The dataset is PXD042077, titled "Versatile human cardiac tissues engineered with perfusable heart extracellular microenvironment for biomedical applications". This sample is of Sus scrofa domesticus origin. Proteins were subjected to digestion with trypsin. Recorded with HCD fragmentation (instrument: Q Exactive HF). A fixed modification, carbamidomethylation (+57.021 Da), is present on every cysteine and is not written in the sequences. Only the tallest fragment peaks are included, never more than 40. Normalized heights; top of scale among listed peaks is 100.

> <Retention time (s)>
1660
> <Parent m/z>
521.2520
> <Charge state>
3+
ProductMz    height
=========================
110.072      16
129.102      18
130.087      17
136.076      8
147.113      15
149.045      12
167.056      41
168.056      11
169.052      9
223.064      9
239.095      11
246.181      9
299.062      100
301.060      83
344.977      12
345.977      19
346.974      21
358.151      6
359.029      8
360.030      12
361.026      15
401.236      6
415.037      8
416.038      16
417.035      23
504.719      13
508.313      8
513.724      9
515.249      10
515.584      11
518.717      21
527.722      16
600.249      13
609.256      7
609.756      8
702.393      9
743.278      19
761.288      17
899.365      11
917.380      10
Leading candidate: EACREDVGHYVVK
Confidence in the match: 99%
Chemical formula: C66H104N20O22S
Monoisotopic mass: 1560.7355 Da
Error: -0.8 ppm
Bonds covered: 7 of 12
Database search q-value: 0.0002
Ion assignments: 110.072: imm. H, 129.102: y1-H2O, 130.087: y1-NH3, 136.076: imm. Y, 147.113: y1, 246.181: y2, 358.151: internal GHY, 401.236: y7++, 508.313: y4, 515.249: parent-H2O+++, 515.584: parent-H2O+++ isotope, 518.717: b9-H2O++, 527.722: b9++, 600.249: b10-H2O++, 609.256: b10++, 609.756: b10++ isotope, 702.393: y6, 743.278: b6-H2O, 761.288: b6, 899.365: b8-H2O, 917.380: b8